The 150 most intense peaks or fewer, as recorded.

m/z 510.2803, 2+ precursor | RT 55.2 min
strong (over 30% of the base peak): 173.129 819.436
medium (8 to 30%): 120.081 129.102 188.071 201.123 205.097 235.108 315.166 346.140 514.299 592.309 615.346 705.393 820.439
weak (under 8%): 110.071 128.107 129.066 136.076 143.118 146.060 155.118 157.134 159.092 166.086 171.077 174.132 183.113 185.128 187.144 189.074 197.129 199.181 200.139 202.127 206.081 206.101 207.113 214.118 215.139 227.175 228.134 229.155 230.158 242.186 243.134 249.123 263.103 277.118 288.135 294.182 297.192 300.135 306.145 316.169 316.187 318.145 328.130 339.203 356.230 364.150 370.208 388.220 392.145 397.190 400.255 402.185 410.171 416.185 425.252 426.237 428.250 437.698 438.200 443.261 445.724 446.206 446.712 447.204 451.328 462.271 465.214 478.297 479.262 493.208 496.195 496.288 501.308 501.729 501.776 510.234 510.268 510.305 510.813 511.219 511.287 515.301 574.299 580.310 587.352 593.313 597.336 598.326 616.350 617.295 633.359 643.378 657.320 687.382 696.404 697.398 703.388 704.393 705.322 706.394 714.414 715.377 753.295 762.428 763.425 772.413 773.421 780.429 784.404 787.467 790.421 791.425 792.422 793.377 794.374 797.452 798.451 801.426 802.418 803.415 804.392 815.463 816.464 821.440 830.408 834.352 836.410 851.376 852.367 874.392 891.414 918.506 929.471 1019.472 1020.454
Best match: TVNLKSATW
Certainty: 0.99
PTMs: none | Molecular formula: C46H74N12O14 | Matched intensity: 54% | Bond coverage: 7 of 8 | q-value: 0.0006 | Protein match: Endothelial PAS domain-containing protein 1 (EPAS1, Q99814) | Location: 182-190 | Protein's organism: Homo sapiens | Measured neutral mass: 1018.546 Da | Residues whose order the peaks leave open: K5-S6
Labelled peaks: immonium W at 159.092, a2+ at 173.129, a2+ isotope at 174.132, b2-H2O+ at 183.113, NL-CO internal at 200.139, b2+ at 201.123, b2+ isotope at 202.127, y1+ at 205.097, y1+ isotope at 206.101, VN internal at 214.118, NL internal at 228.134, LK internal at 242.186, y2-H2O+ at 288.135, y2+ at 306.145, b3+ at 315.166, b3+ isotope at 316.169, NLK internal at 356.230, KSAT internal at 388.220, a4+ at 400.255, b4+ at 428.250, NLKS internal at 443.261, y4-H2O+ at 446.206, y5-H2O+ at 574.299, y5+ at 592.309, y5+ isotope at 593.313, b6+ at 643.378, y6-H2O+ at 687.382, b7-H2O+ at 696.404, y6+ at 705.393, y6+ isotope at 706.394, b7+ at 714.414, a8+ at 787.467, b8-H2O+ at 797.452, b8-H2O+ isotope at 798.451, y7-H2O+ at 801.426, b8+ at 815.463, b8+ isotope at 816.464, y7+ at 819.436, y7+ isotope at 820.439, y7+ 2nd isotope at 821.440, y8+ at 918.506

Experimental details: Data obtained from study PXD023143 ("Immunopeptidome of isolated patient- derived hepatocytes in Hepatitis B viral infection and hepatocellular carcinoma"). The origin of the sample is Homo sapiens. The sample: extract: HLA-I bound peptides (immunoprecipitation). Note that the peptides were measured with no protease digestion. Acquired on Orbitrap Fusion Lumos with HCD.